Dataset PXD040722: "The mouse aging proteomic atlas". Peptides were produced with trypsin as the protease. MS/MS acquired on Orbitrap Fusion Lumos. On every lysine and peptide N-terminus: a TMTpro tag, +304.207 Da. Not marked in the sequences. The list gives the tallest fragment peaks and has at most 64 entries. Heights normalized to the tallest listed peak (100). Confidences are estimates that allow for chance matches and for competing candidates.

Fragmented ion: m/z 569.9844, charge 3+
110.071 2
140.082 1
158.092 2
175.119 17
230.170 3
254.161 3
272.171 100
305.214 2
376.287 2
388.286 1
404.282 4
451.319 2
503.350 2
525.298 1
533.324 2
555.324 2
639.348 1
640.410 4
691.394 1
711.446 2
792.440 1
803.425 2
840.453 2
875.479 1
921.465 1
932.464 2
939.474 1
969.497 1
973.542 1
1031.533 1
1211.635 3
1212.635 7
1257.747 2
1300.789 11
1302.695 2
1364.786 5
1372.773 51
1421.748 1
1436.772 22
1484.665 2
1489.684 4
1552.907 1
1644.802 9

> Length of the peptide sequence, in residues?
Residues: 12.

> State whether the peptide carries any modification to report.
Yes. The peptide carries the following: oxidation on M6.

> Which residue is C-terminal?
R = arginine.

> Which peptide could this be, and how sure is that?
VEGTTM[Oxidation]LIRDPR
Certainty: high, 99%
Competing matches: none

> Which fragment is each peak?
y1-NH3 at 158.092 | y1 at 175.119 | y2-H2O at 254.161 | y2 at 272.171 | tag ion at 305.214 | a1 at 376.287 | b1 at 404.282 | b2 at 533.324 | b4 at 691.394 | b5 at 792.440 | b6-CH4SO at 875.479 | b6-H2O at 921.465 | b6 at 939.474 | b9-CH4SO at 1257.747 | b10-CH4SO at 1372.773 | b10 at 1436.772